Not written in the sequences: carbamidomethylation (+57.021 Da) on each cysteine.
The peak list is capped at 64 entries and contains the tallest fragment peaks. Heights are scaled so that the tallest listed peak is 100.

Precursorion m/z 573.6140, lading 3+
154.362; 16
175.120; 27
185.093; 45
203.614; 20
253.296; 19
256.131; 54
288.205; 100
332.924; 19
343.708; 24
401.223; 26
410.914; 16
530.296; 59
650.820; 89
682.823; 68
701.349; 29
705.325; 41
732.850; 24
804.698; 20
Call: (+42.01)-AAAVAM(+15.99)ETDDAGNRLR
Est. probability: 0.90
Other candidates: none found
Modified residues: acetylation on the N-terminus and oxidation on M6; Elemental formula: C68H115N23O27S; Calculated monoisotopic mass: 1717.8053 Da; Error: +8.6 ppm; Bonds covered: 7 of 15; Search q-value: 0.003
Peak labels: {"175.12": "y1", "185.09": "b2", "256.13": "b3", "288.21": "y2", "343.71": "y6(2+)", "401.22": "y7(2+)", "650.82": "y12-64(2+)", "682.82": "y12(2+)"}

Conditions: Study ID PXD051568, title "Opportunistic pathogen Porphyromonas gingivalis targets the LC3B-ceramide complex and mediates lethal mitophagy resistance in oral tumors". The study's record names Porphyromonas gingivalis and Homo sapiens. Coomassie- or silver-stained gel bands from lysates or immunoprecipitates were reduced, alkylated and digested in-gel with trypsin. Peptides were run on nanoLC C18 (50 cm, 60 min gradient) with an Orbitrap Fusion Lumos, DDA, HCD. Conditions of this sample: extract: in-gel tryptic digest. Peptides were generated by digestion with trypsin. Which instrument and fragmentation? Orbitrap Fusion Lumos and HCD.